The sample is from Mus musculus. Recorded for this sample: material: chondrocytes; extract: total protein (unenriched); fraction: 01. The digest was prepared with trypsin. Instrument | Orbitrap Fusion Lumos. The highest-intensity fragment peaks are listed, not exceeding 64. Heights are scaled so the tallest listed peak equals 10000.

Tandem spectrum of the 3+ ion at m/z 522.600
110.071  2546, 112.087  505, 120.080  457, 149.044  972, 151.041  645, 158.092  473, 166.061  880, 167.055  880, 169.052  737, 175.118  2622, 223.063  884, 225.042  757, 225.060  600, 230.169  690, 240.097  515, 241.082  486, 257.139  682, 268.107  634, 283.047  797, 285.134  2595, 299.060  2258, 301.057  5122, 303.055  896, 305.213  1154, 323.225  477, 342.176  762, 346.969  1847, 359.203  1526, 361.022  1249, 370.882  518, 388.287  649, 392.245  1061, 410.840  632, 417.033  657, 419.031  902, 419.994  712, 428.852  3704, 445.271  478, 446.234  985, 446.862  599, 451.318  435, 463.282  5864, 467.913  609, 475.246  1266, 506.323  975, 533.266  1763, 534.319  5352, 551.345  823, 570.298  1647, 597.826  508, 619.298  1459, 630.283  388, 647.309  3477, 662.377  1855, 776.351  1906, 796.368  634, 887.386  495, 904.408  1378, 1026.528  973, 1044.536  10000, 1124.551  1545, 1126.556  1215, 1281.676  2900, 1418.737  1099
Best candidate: [TMTpro]-SAAQQENSSPSR [0.99]
Mods: a TMTpro tag on the N-terminus | Formula: C56[13C]7H105N19[15N]2O25 | Explained intensity: 35% | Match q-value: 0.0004 | Protein: CDKN2A-interacting protein (Cdkn2aip, Q8BI72) | Protein positions: 161-172 | Species: Mus musculus
Explained peaks: 463.282 [b2], 534.319 [b3], 647.309 [y6], 175.118 [y1], 776.351 [y7], 662.377 [b4], 533.266 [y5], 359.203 [y3], 904.408 [y8], 305.213 [whole tag], 392.245 [b1], 446.234 [y4], 506.323 [a3], 342.176 [y3-NH3], 112.087 [imm R-NH3], 887.386 [y8-NH3], 445.271 [b2-H2O], 158.092 [y1-NH3], 630.283 [y6-NH3]